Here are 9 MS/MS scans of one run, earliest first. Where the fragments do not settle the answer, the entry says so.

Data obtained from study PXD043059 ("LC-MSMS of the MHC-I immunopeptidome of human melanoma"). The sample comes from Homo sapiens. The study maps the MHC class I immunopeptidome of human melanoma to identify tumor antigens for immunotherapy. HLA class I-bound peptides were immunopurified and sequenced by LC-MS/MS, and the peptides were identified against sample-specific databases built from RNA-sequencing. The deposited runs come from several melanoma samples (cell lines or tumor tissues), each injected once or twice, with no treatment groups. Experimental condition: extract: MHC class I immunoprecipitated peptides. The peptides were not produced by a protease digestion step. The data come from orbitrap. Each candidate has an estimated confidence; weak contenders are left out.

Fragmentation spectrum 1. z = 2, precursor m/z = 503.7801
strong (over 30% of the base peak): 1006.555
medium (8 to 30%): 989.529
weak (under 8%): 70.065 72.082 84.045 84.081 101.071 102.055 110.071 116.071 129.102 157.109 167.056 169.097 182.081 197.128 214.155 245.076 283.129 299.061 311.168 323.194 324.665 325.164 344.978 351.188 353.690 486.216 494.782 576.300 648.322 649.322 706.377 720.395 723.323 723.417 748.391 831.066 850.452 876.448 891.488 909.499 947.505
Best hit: RPQGQRPAP
Assignment confidence: 90%
Runners-up: nothing close
Ion assignments:
70.065	imm(P)
84.045	imm(Q-NH3)
101.071	imm(Q)
116.071	y1
169.097	y2-H2O
353.690	b6-NH3 2+
494.782	p-H2O 2+
706.377	b6-NH3
850.452	y8
891.488	b8
1006.555	p

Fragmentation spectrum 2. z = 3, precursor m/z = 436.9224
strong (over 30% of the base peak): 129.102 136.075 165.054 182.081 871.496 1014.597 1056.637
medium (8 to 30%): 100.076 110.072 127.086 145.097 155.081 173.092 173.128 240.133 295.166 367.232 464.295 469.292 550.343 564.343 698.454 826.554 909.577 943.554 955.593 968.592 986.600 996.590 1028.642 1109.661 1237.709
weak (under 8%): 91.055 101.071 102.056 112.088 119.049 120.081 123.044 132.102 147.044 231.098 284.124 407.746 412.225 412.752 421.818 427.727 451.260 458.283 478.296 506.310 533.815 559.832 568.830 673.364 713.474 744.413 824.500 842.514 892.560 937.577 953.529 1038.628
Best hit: ATEKKQKSILY
Assignment confidence: 99%
Runners-up: nothing close
Ion assignments:
101.071	imm(Q)
102.056	imm(E)
136.075	imm(Y)
145.097	a2
155.081	b2-H2O
173.092	b2
182.081	y1
231.098	int TE
284.124	b3-H2O
295.166	y2
407.746	b7 2+
412.225	b4-H2O
451.260	b8 2+
559.832	y9-H2O 2+
564.343	b10 2+
568.830	y9 2+
986.600	a9
996.590	b9-H2O
1014.597	b9
1109.661	b10-H2O
1237.709	y10

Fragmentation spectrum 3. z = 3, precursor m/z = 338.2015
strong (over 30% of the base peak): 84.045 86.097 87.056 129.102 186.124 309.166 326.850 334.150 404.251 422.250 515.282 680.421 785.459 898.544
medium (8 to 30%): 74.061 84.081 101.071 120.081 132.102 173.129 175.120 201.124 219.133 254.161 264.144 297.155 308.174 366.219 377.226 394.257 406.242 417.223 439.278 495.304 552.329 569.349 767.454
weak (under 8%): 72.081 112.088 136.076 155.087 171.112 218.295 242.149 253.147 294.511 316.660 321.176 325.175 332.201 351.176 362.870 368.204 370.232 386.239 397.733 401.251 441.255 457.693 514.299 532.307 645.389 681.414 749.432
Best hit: NPRLQGKSL
Assignment confidence: 99%
Runners-up: nothing close
Ion assignments:
84.045	imm(Q-NH3)
84.081	imm(K-NH3)
86.097	imm(L/I)
87.056	a1
101.071	imm(Q)
112.088	imm(R-NH3)
132.102	y1
201.124	y2-H2O
219.133	y2
325.175	b6-NH3 2+
332.201	p-H2O 3+
351.176	b3-NH3
368.204	b3
386.239	y4-H2O
397.733	b7 2+
401.251	y7 2+
404.251	y4
441.255	b8 2+
495.304	int PRLQ
514.299	y5-H2O
515.282	y5-NH3
532.307	y5
645.389	y6
680.421	int PRLQGK
898.544	y8

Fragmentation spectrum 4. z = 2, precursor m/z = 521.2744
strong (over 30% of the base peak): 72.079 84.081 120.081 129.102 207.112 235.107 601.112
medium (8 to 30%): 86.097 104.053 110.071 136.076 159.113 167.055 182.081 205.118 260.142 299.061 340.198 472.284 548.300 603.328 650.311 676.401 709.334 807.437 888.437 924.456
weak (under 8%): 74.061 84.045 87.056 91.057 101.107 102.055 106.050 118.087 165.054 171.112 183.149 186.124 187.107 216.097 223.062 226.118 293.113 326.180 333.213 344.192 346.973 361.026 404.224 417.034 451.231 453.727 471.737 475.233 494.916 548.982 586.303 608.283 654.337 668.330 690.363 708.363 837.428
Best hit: SFMKNTKSV
Assignment confidence: 99%
Runners-up: nothing close
Ion assignments:
72.079	imm(V)
74.061	imm(T)
84.081	imm(K-NH3)
87.056	imm(N)
101.107	imm(K)
104.053	imm(M)
118.087	y1
120.081	imm(F)
187.107	y2-H2O
205.118	y2
207.112	a2
235.107	b2
326.180	int KNT-H2O
333.213	y3
344.192	int KNT
404.224	y7 2+
453.727	b8-H2O 2+
472.284	int KNTK
475.233	int MKNT
548.300	y5
608.283	b5
676.401	y6
709.334	b6
807.437	y7
837.428	b7
924.456	b8

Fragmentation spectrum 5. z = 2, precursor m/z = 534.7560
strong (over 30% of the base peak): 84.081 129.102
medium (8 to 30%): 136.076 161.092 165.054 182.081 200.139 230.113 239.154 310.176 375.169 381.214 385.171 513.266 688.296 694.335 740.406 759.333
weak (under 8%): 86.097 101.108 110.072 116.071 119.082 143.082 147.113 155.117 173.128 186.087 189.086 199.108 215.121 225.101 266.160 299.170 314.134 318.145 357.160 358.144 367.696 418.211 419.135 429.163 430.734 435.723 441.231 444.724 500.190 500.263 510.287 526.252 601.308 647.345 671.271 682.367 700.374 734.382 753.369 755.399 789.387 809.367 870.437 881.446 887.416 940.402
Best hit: KMDPTDAKY
Assignment confidence: 99%
Runners-up: nothing close
Ion assignments:
84.081	imm(K-NH3)
101.108	a1
136.076	imm(Y)
182.081	y1
310.176	y2
314.134	int DPT
357.160	b3-H2O
358.144	b3-NH3
375.169	b3
381.214	y3
385.171	int PTDA
429.163	int DPTD
513.266	int PTDAK
671.271	b6-NH3
688.296	b6
694.335	y6
759.333	b7
809.367	y7
940.402	y8

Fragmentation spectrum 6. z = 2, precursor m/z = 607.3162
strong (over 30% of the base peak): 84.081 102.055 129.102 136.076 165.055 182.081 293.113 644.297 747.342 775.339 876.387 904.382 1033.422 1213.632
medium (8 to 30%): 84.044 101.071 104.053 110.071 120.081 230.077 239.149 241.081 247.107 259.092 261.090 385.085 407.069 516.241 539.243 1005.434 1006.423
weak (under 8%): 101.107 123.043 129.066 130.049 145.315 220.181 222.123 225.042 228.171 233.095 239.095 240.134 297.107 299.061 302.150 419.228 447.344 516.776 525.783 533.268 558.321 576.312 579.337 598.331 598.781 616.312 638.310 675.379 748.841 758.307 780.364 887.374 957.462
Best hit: KQFTAVKNDY
Assignment confidence: 99%
Runners-up: nothing close
Ion assignments:
84.044	imm(Q-NH3)
84.081	imm(K-NH3)
101.071	imm(Q)
101.107	a1
120.081	imm(F)
136.076	imm(Y)
182.081	y1
239.149	b2-H2O
240.134	b2-NH3
297.107	y2
516.776	b9 2+
539.243	y4
576.312	b5
638.310	y5
675.379	b6
957.462	y8

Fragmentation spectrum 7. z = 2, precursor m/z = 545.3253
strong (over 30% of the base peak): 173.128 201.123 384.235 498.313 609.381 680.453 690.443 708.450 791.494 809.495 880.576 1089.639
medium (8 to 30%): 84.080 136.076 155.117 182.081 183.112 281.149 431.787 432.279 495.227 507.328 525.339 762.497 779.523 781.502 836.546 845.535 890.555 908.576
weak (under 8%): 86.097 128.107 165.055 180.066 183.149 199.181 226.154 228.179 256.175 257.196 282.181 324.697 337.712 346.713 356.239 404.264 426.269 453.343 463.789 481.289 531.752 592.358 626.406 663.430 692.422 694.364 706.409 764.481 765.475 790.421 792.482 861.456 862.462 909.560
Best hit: RVQPKVTVY
Assignment confidence: 99%
Runners-up: nothing close
Ion assignments:
84.080	imm(K-NH3)
136.076	imm(Y)
173.128	int VT-CO
182.081	y1
183.112	int VT-H2O
201.123	int VT
226.154	int PK
228.179	a2
256.175	b2
281.149	y2
356.239	a3
384.235	b3
426.269	int PKVT
481.289	b4
525.339	int PKVTV
592.358	b5-NH3
609.381	b5
680.453	a6
690.443	b6-H2O
706.409	y6
708.450	b6
781.502	a7
791.494	b7-H2O
792.482	b7-NH3
809.495	b7
880.576	a8
890.555	b8-H2O
908.576	b8
1089.639	p

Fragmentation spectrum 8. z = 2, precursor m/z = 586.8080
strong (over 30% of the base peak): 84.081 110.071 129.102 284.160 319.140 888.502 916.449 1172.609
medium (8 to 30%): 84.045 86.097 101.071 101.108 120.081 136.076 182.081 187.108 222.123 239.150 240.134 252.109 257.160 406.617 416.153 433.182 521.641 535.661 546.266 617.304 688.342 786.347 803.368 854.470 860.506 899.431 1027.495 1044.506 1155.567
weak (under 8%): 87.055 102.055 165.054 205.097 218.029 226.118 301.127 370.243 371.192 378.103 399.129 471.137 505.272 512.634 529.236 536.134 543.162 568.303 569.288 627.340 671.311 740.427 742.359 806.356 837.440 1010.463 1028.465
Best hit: KQLDAAINHY
Assignment confidence: 99%
Runners-up: nothing close
Ion assignments:
84.045	imm(Q-NH3)
84.081	imm(K-NH3)
86.097	imm(L/I)
87.055	imm(N)
101.071	imm(Q)
101.108	a1
110.071	imm(H)
136.076	imm(Y)
182.081	y1
239.150	b2-H2O
240.134	b2-NH3
252.109	int NH
257.160	b2
301.127	y2-H2O
319.140	y2
370.243	b3
371.192	int LDAA
416.153	y3-NH3
433.182	y3
529.236	y4-NH3
546.266	y4
617.304	y5
627.340	b6
671.311	y6-NH3
688.342	y6
740.427	b7
786.347	y7-NH3
803.368	y7
837.440	b8-NH3
854.470	b8
899.431	y8-NH3
916.449	y8
1044.506	y9
1172.609	p

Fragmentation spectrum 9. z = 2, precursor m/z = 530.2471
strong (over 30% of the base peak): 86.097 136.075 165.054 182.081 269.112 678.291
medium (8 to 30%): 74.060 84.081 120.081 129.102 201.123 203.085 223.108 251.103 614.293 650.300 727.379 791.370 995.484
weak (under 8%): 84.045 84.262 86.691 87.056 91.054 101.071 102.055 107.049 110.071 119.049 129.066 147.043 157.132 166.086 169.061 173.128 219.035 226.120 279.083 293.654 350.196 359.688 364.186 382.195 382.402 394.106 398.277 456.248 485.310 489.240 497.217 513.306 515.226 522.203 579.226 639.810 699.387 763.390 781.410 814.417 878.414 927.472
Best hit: M[Oxidation]MDKGVLSY
Assignment confidence: 60%
Runners-up: MM[Oxidation]DKGVLSY, 35%
Localization is not certain.
Ion assignments, assuming the first:
84.081	imm(K-NH3)
86.097	imm(L/I)
136.075	imm(Y)
173.128	int LS-CO
182.081	y1
201.123	int LS
251.103	y2-H2O
269.112	y2
279.083	b2
364.186	y3-H2O
382.195	y3
394.106	b3
398.277	int KGVL
515.226	b5-CH4SO
522.203	b4
579.226	b5
614.293	b6-CH4SO
650.300	a6
678.291	b6
727.379	b7-CH4SO
763.390	y7-H2O
781.410	y7
791.370	b7
878.414	b8